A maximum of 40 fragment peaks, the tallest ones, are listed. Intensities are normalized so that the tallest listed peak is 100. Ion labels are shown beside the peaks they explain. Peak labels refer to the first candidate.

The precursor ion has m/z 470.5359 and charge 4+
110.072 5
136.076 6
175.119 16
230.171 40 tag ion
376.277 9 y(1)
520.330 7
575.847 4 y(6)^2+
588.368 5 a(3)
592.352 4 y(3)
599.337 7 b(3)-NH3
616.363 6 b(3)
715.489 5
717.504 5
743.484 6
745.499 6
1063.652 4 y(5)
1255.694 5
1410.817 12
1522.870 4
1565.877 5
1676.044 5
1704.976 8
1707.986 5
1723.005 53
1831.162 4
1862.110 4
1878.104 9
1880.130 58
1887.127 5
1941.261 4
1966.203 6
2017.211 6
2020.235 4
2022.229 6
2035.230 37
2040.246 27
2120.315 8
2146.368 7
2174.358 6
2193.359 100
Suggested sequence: [TMT6plex]-RTEISK[TMT6plex]NSEK[TMT6plex]
Estimated confidence: fairly confident, 90%
Close rivals: none close
Modifications: a TMT 6/10/11-plex tag on the N-terminus, a TMT 6/10/11-plex tag on K6 and a TMT 6/10/11-plex tag on K10; Chemical formula: C72[13C]12H146N19[15N]3O25; Calculated mass: 1878.1143 Da; Precursor error: +0.1 ppm; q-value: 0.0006; Protein match: Golgi phosphoprotein 3-like (GOLPH3L, Q9H4A5); Species: Homo sapiens

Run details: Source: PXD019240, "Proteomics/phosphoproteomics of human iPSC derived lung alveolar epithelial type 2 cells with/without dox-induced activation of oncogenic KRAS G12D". Sample source (organism): Homo sapiens. The sample: strain: iPSC line with NKX2-1 GFP and SFTPC tdTomato reporters; material: iPSC-derived alveolar epithelial type 2 cells; genotype: doxycycline-inducible KRAS G12D in AAVS1; extract: whole proteome; tmt mix: doxycycline vs vehicle. Digestion of the proteins employed trypsin. The measurements were made on Q Exactive HF-X. The peak lists were processed by MaxQuant, which moves fragments of known charge to their 1+ m/z.